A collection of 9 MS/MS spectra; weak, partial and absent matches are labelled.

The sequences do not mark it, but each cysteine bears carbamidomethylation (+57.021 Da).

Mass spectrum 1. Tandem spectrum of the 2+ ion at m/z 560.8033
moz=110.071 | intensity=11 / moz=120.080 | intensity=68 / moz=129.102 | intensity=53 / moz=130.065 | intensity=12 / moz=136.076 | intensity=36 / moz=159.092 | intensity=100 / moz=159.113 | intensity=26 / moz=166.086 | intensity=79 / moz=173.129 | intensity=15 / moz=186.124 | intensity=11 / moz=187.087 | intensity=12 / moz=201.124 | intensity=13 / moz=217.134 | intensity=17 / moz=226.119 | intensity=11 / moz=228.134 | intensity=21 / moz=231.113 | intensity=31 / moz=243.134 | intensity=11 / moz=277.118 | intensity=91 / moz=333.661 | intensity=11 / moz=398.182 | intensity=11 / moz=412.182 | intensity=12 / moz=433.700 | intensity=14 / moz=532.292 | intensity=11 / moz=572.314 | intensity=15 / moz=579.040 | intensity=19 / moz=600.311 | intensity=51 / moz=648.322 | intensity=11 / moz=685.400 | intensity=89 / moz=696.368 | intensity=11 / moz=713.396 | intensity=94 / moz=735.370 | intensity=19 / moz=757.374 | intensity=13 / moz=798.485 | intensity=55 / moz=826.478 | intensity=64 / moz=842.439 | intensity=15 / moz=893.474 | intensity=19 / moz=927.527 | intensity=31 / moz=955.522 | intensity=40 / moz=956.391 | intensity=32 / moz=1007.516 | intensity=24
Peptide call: INSREIIEF, 98%
Mods: none
Theoretical neutral mass: 1119.5924 Da
Protein: DUF1014-domain-containing protein (CELE_Y41D4B.11, Q95Y11)
Ions assigned:
ion	m/z
imm. F	120.080
y1	166.086
b2	228.134
internal EI	243.134
y2-H2O	277.118
a5	572.314
b5	600.311
a6	685.400
b6-NH3	696.368
b6	713.396
a7	798.485
b7	826.478
y7	893.474
a8	927.527
b8	955.522
y8	1007.516

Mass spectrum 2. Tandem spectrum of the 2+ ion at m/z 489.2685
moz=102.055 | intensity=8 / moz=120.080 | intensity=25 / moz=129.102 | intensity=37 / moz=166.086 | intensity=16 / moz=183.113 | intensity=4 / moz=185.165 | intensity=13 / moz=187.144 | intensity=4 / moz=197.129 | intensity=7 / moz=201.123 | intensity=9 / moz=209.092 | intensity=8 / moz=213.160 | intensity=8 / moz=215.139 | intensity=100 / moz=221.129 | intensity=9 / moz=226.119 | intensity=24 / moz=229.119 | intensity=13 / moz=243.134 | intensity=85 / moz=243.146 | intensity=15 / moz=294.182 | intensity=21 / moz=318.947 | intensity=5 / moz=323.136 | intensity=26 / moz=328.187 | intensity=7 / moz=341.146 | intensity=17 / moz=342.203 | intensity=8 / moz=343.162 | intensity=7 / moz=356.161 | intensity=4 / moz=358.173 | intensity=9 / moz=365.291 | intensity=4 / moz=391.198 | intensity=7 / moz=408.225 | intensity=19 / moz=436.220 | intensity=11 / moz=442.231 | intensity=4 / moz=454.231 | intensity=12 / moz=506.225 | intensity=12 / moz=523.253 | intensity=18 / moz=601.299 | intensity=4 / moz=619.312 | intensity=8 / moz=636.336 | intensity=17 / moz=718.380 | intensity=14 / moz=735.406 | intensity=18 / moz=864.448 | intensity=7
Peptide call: LEVLDNKF, 99%
Mods: none
Theoretical neutral mass: 976.5229 Da
Ions assigned:
ion	m/z
imm. E	102.055
imm. F	120.080
y1	166.086
internal VL-CO	185.165
internal EV-CO	201.123
internal VL	213.160
a2	215.139
internal EV	229.119
b2	243.134
internal NK	243.146
y2	294.182
internal VLD	328.187
b3	342.203
internal LDN	343.162
internal DNK	358.173
y3-NH3	391.198
y3	408.225
internal VLDN	442.231
y4-NH3	506.225
y4	523.253
y5-NH3	619.312
y5	636.336
y6-NH3	718.380
y6	735.406
y7	864.448

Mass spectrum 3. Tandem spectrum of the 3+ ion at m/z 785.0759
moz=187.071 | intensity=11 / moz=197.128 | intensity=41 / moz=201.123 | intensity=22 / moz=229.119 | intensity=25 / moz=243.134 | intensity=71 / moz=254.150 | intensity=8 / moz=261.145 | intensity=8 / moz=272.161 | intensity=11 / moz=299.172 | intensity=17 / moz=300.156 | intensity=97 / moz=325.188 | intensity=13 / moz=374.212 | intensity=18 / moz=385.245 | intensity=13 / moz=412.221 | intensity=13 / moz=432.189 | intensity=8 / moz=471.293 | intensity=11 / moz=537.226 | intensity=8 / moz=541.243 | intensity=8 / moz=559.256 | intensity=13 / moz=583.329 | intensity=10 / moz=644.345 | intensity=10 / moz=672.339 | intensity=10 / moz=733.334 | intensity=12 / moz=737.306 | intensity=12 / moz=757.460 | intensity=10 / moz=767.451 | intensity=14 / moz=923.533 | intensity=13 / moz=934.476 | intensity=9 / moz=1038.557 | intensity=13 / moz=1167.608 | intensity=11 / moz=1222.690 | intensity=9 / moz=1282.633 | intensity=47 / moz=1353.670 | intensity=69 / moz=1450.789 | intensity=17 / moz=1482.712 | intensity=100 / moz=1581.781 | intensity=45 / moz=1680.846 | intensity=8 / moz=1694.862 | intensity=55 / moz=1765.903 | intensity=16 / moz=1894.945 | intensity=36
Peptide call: ADLLPGKREEIIDEDAEVVEL, 90%
Mods: none
Theoretical neutral mass: 2352.2060 Da
Protein: DNaJ domain (Prokaryotic heat shock protein) (dnj-12, O45502)
Ions assigned:
ion	m/z
b2	187.071
y2-H2O	243.134
y2	261.145
a3	272.161
b3	300.156
b11	1222.690
b13	1450.789
b15	1694.862
b16	1765.903
b17	1894.945

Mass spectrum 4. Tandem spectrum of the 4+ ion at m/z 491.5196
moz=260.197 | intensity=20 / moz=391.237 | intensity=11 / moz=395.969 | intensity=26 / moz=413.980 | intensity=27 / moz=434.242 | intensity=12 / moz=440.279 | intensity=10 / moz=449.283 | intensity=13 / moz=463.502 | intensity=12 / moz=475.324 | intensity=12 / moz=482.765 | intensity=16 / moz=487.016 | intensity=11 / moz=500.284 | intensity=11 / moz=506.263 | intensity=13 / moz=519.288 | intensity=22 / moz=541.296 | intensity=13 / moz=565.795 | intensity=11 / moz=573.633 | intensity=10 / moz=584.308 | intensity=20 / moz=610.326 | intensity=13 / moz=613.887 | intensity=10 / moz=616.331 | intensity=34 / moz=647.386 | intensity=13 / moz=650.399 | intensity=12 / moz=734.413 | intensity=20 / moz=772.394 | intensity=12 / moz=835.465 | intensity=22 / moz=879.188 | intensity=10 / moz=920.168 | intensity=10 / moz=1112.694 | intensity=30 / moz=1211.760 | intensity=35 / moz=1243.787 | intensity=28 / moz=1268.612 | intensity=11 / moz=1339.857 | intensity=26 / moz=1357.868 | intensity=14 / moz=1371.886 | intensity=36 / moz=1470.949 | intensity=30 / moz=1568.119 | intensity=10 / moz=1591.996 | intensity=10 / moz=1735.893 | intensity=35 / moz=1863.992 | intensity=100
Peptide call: VKDREKDKETSKSRGSL, 90%
Mods: none
Theoretical neutral mass: 1962.0494 Da
Protein: Protein phosphatase 1 regulatory subunit 21 N-terminal domain-containing protein (CELE_F33E11.3, O61853)
Ions assigned:
ion	m/z
prec-H2O++++	487.016
b8++	500.284
y5	519.288
b5-H2O	610.326
y6	647.386
y7	734.413
y8	835.465
y15	1735.893
y16	1863.992

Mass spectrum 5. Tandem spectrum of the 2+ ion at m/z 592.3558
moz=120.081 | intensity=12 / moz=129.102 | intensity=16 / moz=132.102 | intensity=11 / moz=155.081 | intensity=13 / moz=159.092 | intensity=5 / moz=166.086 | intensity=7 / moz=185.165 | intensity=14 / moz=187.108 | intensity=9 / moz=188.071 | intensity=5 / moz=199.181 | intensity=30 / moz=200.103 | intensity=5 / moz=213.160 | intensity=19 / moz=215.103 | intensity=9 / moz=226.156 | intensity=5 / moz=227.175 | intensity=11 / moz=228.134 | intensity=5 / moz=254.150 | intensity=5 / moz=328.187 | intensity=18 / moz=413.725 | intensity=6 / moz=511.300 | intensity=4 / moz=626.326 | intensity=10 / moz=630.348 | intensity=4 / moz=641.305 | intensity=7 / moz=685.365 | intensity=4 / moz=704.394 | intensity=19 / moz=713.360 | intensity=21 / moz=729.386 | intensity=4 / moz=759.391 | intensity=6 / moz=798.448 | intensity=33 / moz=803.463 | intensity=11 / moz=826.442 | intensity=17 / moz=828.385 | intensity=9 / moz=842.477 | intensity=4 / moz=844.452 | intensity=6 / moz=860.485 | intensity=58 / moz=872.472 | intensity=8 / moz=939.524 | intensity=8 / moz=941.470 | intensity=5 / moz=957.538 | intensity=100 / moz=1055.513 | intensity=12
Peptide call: ILPGVTRDSLL, 98%
Mods: none
Theoretical neutral mass: 1182.6972 Da
Protein: Branched-chain-amino-acid aminotransferase, cytosolic (bcat-1, P54688)
Ions assigned:
ion	m/z
y1	132.102
internal PG	155.081
a2	199.181
b2	227.175
internal PGV	254.150
internal PGVTR	511.300
internal PGVTRD	626.326
y6	704.394
y7	803.463
y8-H2O	842.477
y8	860.485
b9	939.524
y9	957.538

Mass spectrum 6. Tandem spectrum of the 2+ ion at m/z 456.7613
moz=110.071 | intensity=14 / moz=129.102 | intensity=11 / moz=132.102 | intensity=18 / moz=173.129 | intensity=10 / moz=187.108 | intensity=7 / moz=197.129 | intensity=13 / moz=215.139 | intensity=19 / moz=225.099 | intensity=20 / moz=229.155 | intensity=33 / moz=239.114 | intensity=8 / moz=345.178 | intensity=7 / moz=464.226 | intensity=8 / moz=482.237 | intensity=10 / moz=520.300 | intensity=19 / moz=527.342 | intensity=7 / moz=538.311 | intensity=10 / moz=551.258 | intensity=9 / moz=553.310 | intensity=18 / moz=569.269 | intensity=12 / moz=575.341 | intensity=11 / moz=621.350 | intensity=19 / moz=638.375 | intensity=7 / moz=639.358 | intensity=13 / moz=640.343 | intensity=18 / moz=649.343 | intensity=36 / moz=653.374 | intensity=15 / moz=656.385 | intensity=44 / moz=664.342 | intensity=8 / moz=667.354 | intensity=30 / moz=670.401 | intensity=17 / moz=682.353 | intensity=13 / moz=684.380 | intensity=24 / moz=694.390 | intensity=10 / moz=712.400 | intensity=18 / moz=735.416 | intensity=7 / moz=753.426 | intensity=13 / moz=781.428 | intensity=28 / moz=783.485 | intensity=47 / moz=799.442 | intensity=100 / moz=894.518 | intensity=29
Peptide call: ISHTKDVL, 95%
Mods: none
Theoretical neutral mass: 911.5076 Da
Protein: Small ribosomal subunit protein RACK1 (rack-1, Q21215)
Ions assigned:
ion	m/z
imm. H	110.071
y1	132.102
a2	173.129
internal TKD	345.178
internal HTKD	482.237
y5	575.341
b6-H2O	664.342
b6	682.353
y6-H2O	694.390
y6	712.400
a7	753.426
b7	781.428

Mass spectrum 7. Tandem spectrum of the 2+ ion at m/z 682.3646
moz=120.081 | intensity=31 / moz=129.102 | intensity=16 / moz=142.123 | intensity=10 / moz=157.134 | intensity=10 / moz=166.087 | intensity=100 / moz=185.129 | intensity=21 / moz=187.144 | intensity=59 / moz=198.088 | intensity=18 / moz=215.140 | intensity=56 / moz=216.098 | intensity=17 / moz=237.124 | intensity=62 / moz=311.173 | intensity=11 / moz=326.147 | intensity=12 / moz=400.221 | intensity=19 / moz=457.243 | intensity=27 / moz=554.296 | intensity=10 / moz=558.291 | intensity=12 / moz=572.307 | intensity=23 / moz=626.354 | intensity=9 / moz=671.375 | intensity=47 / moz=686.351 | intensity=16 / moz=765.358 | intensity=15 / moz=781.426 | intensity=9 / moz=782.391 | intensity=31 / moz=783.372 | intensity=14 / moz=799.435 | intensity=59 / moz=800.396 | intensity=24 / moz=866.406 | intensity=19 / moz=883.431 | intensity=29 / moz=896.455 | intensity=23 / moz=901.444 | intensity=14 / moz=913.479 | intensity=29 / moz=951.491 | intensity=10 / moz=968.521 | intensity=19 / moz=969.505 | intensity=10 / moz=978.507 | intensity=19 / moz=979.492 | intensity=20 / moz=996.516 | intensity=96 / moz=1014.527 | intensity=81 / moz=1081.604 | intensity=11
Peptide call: ITDKNVQNTIAF, 99%
Mods: none
Theoretical neutral mass: 1362.7143 Da
Protein: Hydroxyacid-oxoacid transhydrogenase, mitochondrial (hphd-1, Q9U2M4)
Ions assigned:
ion	m/z
imm. F	120.081
internal IA-CO	157.134
y1	166.087
internal IA	185.129
a2	187.144
internal NT-H2O	198.088
b2	215.140
internal NT	216.098
y2	237.124
b7++	400.221
b8++	457.243
b5-H2O	554.296
b5	572.307
b6	671.375
b7-H2O	781.426
b7	799.435
b8-NH3	896.455
b8	913.479
b9-H2O	996.516
b9	1014.527

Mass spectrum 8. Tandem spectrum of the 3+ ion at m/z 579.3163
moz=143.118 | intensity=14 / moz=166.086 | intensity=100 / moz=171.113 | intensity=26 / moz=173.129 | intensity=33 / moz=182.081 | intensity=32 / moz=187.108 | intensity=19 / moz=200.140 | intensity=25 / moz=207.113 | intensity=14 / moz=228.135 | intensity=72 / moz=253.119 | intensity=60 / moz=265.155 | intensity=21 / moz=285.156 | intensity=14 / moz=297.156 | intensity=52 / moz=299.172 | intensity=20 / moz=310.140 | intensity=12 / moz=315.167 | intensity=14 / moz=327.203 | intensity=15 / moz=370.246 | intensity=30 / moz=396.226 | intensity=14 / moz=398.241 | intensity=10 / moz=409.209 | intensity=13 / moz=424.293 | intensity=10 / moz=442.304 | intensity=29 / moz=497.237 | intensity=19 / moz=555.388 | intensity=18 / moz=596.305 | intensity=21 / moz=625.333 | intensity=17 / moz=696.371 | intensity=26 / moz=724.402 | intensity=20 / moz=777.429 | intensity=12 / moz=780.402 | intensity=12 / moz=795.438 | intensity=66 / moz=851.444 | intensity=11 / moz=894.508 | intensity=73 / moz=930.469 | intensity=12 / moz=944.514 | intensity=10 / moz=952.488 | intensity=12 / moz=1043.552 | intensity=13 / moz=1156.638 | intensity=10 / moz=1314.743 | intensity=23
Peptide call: not identified

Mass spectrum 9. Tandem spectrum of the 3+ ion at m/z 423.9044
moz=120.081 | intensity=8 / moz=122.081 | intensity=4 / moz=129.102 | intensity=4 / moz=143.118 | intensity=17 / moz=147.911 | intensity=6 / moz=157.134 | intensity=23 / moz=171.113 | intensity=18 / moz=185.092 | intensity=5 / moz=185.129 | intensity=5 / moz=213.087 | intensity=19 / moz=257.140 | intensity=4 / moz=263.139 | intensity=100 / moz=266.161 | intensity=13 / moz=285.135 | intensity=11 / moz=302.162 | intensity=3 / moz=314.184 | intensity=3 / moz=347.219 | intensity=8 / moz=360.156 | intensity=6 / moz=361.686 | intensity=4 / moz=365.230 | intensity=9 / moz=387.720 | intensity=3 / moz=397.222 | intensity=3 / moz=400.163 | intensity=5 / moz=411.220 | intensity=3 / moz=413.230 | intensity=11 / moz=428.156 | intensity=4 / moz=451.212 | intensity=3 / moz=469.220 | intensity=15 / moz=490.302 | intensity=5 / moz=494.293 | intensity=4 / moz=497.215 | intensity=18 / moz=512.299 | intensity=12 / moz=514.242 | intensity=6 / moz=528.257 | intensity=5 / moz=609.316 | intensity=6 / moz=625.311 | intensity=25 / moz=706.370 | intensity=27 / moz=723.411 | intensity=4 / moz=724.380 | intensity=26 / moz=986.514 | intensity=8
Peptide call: VALPDFHKVPF, 99%
Mods: none
Theoretical neutral mass: 1268.6917 Da
Protein: BACK domain-containing protein (C27D8.2, Q93289)
Ions assigned:
ion	m/z
imm. F	120.081
a2	143.118
b2	171.113
y2	263.139
y5++	314.184
internal PDF	360.156
internal HKV	365.230
y6++	387.720
internal DFH	400.163
internal FHK	413.230
y4	490.302
internal PDFH	497.215
internal FHKV	512.299
internal DFHK	528.257
internal PDFHK	625.311
internal PDFHKV	724.380
y8	986.514

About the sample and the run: Sample organism: Caenorhabditis elegans. Cleaved with chymotrypsin.